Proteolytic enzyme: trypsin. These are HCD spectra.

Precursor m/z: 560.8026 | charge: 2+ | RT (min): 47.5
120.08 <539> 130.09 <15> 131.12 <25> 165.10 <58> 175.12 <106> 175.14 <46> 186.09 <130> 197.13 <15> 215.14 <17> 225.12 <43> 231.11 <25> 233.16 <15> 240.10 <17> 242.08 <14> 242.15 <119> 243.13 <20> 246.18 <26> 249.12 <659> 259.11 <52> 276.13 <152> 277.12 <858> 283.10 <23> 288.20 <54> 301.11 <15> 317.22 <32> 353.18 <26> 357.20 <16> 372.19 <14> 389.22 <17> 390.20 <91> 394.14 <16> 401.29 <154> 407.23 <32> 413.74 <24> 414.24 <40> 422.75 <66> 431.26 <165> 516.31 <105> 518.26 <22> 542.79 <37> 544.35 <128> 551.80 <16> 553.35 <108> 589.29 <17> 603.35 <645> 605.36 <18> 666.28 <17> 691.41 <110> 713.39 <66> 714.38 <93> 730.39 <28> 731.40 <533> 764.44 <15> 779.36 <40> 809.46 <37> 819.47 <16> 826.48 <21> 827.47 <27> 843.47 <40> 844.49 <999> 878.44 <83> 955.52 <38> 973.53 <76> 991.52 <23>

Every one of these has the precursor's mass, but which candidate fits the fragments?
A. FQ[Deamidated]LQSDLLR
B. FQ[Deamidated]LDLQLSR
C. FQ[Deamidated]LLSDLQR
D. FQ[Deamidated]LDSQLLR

A, sequence FQ[Deamidated]LQSDLLR. Series b and y, matched ions: 12 for A, 7 for B, 7 for C and 9 for D.

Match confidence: 99%
Peak labels: immonium F at 120.08; y1 at 175.12; int(Q[Deamidated]L-CO) at 215.14; int(LQ) at 242.15; int(Q[Deamidated]L) at 243.13; a2 at 249.12; b2-H2O at 259.11; b2 at 277.12; y2 at 288.20; y6-H2O 2+ at 357.20; b3-H2O at 372.19; b3 at 390.20; y3 at 401.29; y7-H2O 2+ at 413.74; y7-NH3 2+ at 414.24; y7 2+ at 422.75; y4 at 516.31; b4 at 518.26; parent-H2O 2+ at 551.80; y5 at 603.35; y6-H2O at 713.39; y6-NH3 at 714.38; y6 at 731.40; y7-H2O at 826.48; y7-NH3 at 827.47; y7 at 844.49; y8-H2O at 955.52; y8 at 973.53